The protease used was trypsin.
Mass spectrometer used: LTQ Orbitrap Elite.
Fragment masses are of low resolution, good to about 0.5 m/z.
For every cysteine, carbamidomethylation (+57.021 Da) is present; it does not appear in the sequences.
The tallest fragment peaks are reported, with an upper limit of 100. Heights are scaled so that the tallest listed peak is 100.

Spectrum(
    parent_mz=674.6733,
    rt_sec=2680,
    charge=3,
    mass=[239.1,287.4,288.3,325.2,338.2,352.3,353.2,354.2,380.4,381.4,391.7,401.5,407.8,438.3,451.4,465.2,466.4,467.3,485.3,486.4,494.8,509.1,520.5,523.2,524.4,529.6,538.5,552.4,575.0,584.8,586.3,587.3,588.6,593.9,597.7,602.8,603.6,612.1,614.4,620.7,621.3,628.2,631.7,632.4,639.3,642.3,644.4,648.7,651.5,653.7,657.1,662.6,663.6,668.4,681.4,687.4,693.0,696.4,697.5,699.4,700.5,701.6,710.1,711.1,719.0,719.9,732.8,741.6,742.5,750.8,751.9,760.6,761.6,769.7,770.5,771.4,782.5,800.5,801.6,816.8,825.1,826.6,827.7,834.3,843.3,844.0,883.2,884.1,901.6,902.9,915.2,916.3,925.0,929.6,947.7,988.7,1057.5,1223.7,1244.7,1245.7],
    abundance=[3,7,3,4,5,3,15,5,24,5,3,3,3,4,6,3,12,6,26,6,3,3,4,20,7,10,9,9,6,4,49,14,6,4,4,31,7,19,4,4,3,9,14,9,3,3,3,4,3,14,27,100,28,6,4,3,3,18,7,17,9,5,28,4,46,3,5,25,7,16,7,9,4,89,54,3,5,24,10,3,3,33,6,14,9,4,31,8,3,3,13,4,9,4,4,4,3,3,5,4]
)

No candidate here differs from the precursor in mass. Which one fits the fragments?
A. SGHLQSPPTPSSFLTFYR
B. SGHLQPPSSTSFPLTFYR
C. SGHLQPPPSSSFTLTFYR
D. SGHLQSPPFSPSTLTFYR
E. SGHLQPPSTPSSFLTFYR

C (SGHLQPPPSSSFTLTFYR). Matches (b and y ions) = 13 for A, 13 for B, 22 for C, 13 for D and 15 for E.

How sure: 99%
Fragment matches:
| m/z | ion |
|---|---|
| 338.2 | y2 |
| 485.3 | y3 |
| 586.3 | y4 |
| 699.4 | y5 |
| 800.5 | y6 |
| 947.7 | y7 |
| 750.8 | y13^2 |
| 523.2 | b5 |
| 901.6 | b9 |
| 451.4 | b9^2 |
| 494.8 | b10^2 |
| 538.5 | b11^2 |
| 612.1 | b12^2 |
| 662.6 | b13^2 |
| 719.0 | b14^2 |
| 769.7 | b15^2 |
| 843.3 | b16^2 |
| 681.4 | y5-H2O |
| 552.4 | y9-H2O^2 |
| 741.6 | y13-H2O^2 |
| 1057.5 | b11-H2O |
| 602.8 | b12-H2O^2 |
| 710.1 | b14-H2O^2 |
| 760.6 | b15-H2O^2 |
| 653.7 | y11^2 or b13-H2O^2 |
| 486.4 | y3+i |
| 524.4 | b5+i |
| 587.3 | y4+i |
| 700.5 | y5+i |
| 801.6 | y6+i |